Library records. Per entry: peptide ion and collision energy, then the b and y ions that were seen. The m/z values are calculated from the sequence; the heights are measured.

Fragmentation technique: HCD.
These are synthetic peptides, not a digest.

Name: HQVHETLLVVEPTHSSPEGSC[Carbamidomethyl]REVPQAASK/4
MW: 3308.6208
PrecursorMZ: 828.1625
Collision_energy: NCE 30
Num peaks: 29
147.113 166 y_1
234.145 171 y_2
266.125 396 b_2
365.193 140 b_3
423.217 454 b_7 2+
479.759 796 b_8 2+
529.293 655 b_9 2+
578.827 199 b_10 2+
601.330 287 y_6
609.620 163 y_17 3+
643.349 236 b_11 2+
675.653 459 y_19 3+
751.690 231 y_21 3+
758.365 160 y_14 2+
784.713 147 y_22 3+
801.881 194 y_15 2+
822.408 619 y_23 3+
845.397 429 y_16 2+
913.926 215 y_17 2+
958.510 390 b_8
982.486 283 y_27 3+
1002.489 175 b_27 3+
1012.976 999 y_19 2+
1015.508 319 y_28 3+
1057.579 246 b_9
1077.498 318 y_20 2+
1127.032 268 y_21 2+
1156.647 162 b_10
1176.566 167 y_22 2+

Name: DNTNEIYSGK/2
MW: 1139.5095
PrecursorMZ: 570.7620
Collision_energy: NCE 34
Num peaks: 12
147.113 146 y_1
204.134 404 y_2
230.077 408 b_2
291.166 873 y_3
331.125 70 b_3
445.168 7 b_4
454.230 999 y_4
567.314 388 y_5
574.210 71 b_5
696.356 300 y_6
810.399 314 y_7
911.447 270 y_8

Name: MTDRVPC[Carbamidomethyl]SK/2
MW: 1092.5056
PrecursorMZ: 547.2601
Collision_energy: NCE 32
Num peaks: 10
147.113 999 y_1
234.145 619 y_2
373.703 406 y_6 2+
481.740 194 y_8 2+
491.228 891 y_4
504.223 500 b_4
603.292 892 b_5
860.375 661 b_7
947.407 517 b_8
962.472 588 y_8